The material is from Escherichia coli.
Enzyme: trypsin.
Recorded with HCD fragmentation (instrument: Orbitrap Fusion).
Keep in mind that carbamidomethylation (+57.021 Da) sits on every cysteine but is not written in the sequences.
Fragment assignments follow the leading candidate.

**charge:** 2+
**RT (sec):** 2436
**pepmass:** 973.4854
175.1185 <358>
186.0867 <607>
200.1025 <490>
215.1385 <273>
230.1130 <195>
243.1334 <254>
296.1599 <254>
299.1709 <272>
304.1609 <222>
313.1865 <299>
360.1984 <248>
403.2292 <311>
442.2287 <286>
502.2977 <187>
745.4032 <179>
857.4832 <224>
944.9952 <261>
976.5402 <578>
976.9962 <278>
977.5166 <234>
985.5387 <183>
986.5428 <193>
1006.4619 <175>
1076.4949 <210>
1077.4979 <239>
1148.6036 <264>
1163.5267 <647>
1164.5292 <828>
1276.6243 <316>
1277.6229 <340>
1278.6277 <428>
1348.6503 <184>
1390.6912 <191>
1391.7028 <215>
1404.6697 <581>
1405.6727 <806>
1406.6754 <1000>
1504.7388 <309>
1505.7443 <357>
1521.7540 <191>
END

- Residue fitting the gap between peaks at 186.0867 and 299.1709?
  That is a gap of 113.0842, so it matches leucine or isoleucine (L/I) (residue mass 113.0841).

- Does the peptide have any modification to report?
  Negative.

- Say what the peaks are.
  175.1185	y1
304.1609	y2
403.2292	y3
502.2977	y4
857.4832	y7
985.5387	y8
1148.6036	y9
186.0867	b2
299.1709	b3
986.5428	y8 isotope

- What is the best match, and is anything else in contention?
  GQIQENQYQLNQVVER
Confidence: near certain, 99%

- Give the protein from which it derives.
  Cell division coordinator CpoB (cpoB, P45955), residues 75 to 90.